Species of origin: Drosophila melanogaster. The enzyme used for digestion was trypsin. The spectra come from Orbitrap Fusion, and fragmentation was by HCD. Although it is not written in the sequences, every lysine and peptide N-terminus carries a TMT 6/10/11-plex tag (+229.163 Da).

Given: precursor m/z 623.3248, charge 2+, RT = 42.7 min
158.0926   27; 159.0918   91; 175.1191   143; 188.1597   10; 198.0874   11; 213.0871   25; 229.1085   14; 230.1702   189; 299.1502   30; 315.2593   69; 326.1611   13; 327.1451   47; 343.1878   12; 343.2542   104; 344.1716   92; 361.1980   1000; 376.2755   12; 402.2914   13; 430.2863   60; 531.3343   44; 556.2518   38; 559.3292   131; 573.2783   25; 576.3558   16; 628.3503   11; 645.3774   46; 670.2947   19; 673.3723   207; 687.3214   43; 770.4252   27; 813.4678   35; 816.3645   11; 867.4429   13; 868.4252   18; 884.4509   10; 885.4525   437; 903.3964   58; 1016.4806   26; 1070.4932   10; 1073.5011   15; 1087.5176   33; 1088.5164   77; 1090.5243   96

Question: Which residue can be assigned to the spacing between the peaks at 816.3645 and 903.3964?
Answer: gap=87.0319; residue=serine (S); residue mass=87.0320

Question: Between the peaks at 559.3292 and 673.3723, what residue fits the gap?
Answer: Gap: 114.0431 | Match: asparagine (N) | Residue mass: 114.0429

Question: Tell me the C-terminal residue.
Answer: R = arginine.

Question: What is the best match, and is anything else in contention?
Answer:
- LSENPDWR (99%)

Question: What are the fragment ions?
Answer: 158.0926 (y1-NH3), 159.0918 (immonium W), 175.1191 (y1), 213.0871 (internal PD), 230.1702 (tag ion), 315.2593 (a1), 343.1878 (y2-H2O), 343.2542 (b1), 344.1716 (y2-NH3), 361.1980 (y2), 402.2914 (a2), 430.2863 (b2), 531.3343 (a3), 556.2518 (y4-NH3), 559.3292 (b3), 573.2783 (y4), 645.3774 (a4), 670.2947 (y5-NH3), 673.3723 (b4), 687.3214 (y5), 770.4252 (b5), 816.3645 (y6), 867.4429 (b6-H2O), 868.4252 (b6-NH3), 885.4525 (b6), 903.3964 (y7)

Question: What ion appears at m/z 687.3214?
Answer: The peak at m/z 687.3214 belongs to y5, i.e. the last 5 residues (NPDWR), charge 1+.

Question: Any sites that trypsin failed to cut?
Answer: Count: 0.

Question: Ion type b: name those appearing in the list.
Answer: b1, b2, b3, b4, b5 and b6.